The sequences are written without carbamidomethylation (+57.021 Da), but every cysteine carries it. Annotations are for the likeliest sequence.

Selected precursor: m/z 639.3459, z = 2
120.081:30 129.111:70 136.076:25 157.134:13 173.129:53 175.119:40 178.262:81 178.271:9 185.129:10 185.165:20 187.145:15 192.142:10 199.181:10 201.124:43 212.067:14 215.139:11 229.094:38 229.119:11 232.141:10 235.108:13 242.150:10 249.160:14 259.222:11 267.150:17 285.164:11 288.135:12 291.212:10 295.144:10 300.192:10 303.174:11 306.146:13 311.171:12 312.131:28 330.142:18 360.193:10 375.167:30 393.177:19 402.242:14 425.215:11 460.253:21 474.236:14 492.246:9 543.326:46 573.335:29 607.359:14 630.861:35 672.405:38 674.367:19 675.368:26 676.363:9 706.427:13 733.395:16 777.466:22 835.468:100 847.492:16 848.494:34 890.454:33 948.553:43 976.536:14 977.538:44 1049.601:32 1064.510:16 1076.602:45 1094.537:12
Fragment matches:
* 175.119 = y1
* 460.253 = y4
* 573.335 = y5
* 672.405 = y6
* 835.468 = y7
* 948.553 = y8
* 1049.601 = y9
* 229.094 = b2
* 330.142 = b3
* 212.067 = b2-NH3
* 312.131 = b3-H2O
* 425.215 = b4-H2O
* 492.246 = int. NTLY
* 136.076 = imm. Y
Likeliest peptide: NNTLYVLAVDR (99%)
Modifications: none; Chemical formula: C56H92N16O18; Precursor error: -0.2 ppm; Bond coverage: 7 of 10; Taxon: Rhizobium etli

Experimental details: The sample analysed here came from Rhizobium etli CFN 42. Experimental condition: strain: CFN42; material: free-living cells; setting: free-living culture; time: 6 h growth; medium: minimal medium with ammonium chloride and succinate. Protease for the digest: trypsin. These are HCD spectra acquired on LTQ.